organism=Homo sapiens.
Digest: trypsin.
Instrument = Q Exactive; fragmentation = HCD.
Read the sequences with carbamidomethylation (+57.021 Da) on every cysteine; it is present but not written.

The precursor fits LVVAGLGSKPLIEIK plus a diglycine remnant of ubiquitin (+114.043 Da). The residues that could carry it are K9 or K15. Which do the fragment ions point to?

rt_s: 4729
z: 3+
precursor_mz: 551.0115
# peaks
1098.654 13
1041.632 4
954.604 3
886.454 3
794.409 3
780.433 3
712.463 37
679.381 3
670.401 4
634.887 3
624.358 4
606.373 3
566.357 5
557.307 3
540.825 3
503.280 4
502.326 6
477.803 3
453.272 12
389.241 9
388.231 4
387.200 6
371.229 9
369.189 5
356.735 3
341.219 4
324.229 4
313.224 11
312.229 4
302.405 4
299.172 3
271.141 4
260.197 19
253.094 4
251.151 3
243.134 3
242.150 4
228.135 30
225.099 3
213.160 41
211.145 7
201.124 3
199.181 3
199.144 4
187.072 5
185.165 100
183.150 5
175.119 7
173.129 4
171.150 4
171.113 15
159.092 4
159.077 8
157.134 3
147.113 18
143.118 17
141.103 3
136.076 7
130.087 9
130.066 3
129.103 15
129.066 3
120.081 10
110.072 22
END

y1 at 147.113, y2 at 260.197 and y6 at 712.463 will fit K9 but will not fit K15. The modified residue is K9: LVVAGLGSK[+114.0429]PLIEIK.

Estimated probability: 0.99
Annotation:
  129.07 int AG
  129.10 y1-H2O
  130.09 y1-NH3
  143.12 int VA-CO
  147.11 y1
  171.11 int VA
  171.15 int VV-CO
  183.15 int PL-CO
  185.17 a2
  199.14 int VV
  211.15 int PL
  213.16 b2
  228.14 int VAG
  242.15 int AGL
  243.13 int IE
  260.20 y2
  299.17 int AGLG
  312.23 b3
  324.23 int PLI
  341.22 int VAGL
  356.74 y6^2
  369.19 int GSK[+114.0429]-H2O
  371.23 y3-H2O
  387.20 int GSK[+114.0429]
  389.24 y3
  453.27 int PLIE
  477.80 y7^2
  502.33 y4
  540.83 y9-H2O^2
  566.36 int PLIEI
  606.37 y10^2
  634.89 y11^2
  670.40 y12^2
  712.46 y6
  954.60 y7
  1041.63 y8
  1098.65 y9